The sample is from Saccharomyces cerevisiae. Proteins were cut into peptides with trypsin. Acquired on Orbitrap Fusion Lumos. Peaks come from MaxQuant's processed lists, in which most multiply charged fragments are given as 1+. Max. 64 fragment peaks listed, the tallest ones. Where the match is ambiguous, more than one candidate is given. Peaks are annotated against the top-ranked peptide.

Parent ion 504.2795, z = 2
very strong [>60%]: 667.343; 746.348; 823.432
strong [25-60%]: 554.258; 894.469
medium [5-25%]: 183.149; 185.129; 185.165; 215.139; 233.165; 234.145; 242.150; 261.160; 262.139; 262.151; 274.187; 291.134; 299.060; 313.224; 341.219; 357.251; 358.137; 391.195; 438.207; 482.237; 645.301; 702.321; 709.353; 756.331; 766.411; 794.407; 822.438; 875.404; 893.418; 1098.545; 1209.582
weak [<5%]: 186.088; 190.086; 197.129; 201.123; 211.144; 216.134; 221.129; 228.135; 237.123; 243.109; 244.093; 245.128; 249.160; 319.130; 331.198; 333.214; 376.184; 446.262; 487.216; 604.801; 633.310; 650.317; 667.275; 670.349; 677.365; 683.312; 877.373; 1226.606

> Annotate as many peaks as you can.
262.151 y2, 391.195 y3, 554.258 y4, 667.343 y5, 766.411 y6, 823.432 y7, 894.469 y8, 185.129 b2, 242.150 b3, 341.219 b4, 245.128 y2-NH3, 650.317 y5-NH3, 313.224 a4, 228.135 int AGV

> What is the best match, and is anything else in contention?
LAGVLYESR
How sure: high
Competing matches: none found

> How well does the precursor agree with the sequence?
Taking 504.2796 as the calculated m/z, the error equals -0.3 ppm.

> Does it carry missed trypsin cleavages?
Count: 0.

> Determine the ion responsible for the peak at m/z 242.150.
The ion b3 accounts for m/z 242.150: the first 3 residues (LAG), charge 1+.

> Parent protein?
Exosome complex exonuclease RRP6 (RRP6, Q12149), residues 386 to 394.